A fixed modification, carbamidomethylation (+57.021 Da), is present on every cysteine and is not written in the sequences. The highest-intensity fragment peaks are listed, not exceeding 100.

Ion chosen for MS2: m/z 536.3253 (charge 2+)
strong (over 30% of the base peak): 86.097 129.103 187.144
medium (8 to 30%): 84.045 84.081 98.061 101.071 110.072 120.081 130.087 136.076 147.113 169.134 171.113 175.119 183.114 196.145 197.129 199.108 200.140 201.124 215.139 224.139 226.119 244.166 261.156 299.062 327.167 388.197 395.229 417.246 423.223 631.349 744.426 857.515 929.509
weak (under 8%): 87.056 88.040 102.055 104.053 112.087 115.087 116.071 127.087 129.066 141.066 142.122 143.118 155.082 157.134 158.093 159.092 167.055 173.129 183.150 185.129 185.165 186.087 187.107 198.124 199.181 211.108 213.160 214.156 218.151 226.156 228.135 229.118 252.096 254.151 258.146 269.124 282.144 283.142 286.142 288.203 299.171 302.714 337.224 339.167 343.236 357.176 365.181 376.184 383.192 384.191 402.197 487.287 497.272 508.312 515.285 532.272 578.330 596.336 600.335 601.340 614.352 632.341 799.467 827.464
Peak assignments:
147.113 y1 +K
244.166 y2 +P
343.236 y3 +V
857.515 y9
215.139 b2 +TI
129.103 y1-H2O
130.087 y1-NH3
226.156 y2-H2O
197.129 b2-H2O
187.144 a2
228.135 int(GLG)
258.146 int(SGL)
84.081 immonium K-NH3
86.097 immonium L/I
ID: TISSGLGIVPK [fairly high, 90%]
Mods: none
Share of listed intensity explained: 36%
Bonds covered: 4 of 10
Organism: Caenorhabditis elegans
Order not fixed by the main ion series: T1-I2, S3-I8

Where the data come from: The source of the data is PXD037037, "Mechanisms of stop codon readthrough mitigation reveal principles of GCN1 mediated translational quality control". The study covers Caenorhabditis elegans and Homo sapiens. The digestion used trypsin. Fragmentation: HCD; instrument: Q Exactive HF.